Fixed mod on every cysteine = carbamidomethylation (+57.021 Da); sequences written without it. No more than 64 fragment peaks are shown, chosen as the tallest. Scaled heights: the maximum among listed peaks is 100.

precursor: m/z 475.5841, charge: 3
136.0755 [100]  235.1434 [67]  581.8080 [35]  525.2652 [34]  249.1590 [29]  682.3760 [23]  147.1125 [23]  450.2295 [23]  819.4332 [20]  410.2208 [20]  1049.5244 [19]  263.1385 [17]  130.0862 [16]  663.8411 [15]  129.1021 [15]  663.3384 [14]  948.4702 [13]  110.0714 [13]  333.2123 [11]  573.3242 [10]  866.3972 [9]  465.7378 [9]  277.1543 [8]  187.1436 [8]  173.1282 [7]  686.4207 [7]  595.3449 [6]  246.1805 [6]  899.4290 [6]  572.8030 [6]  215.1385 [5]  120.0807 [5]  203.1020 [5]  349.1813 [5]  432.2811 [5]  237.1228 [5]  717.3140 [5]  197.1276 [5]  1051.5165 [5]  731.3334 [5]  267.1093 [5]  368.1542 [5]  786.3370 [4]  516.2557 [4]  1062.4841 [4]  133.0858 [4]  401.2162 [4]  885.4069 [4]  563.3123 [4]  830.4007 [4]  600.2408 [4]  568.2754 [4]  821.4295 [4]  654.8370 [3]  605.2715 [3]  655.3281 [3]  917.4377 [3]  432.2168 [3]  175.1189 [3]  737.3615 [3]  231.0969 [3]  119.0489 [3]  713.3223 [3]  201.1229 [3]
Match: VYITEHSYVSVK - high, 99%
Monoisotopic mass: 1423.7347 Da
Protein: Rap guanine nucleotide exchange factor 5 (RAPGEF5, Q92565)
Location: 247-258
Protein's organism: Homo sapiens
Measured neutral mass: 1423.730 Da
Order taken from the database: none
What each peak is: imm H at 110.0714, y(1)-H2O at 129.1021, y(1)-NH3 at 130.0862, imm Y at 136.0755, y(1) at 147.1125, int. IT-CO at 187.1436, int. IT-H2O at 197.1276, int. TE-CO at 203.1020, int. IT at 215.1385, int. TE at 231.0969, a(2) at 235.1434, y(2) at 246.1805, int. YI-CO at 249.1590, b(2) at 263.1385, int. EH at 267.1093, int. YI at 277.1543, y(3) at 333.2123, int. TEH at 368.1542, y(7)-H2O++ at 401.2162, y(7)++ at 410.2208, y(4) at 432.2811, y(8)-H2O++ at 465.7378, y(9)-H2O++ at 516.2557, y(9)++ at 525.2652, y(10)-H2O++ at 572.8030, y(10)++ at 581.8080, y(5) at 595.3449, y(11)++ at 663.3384, y(11)++ iso1 at 663.8411, y(6) at 682.3760, y(7) at 819.4332, b(7) at 830.4007, y(8) at 948.4702, y(9) at 1049.5244

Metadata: Material from Homo sapiens was analysed. Fragmentation | HCD.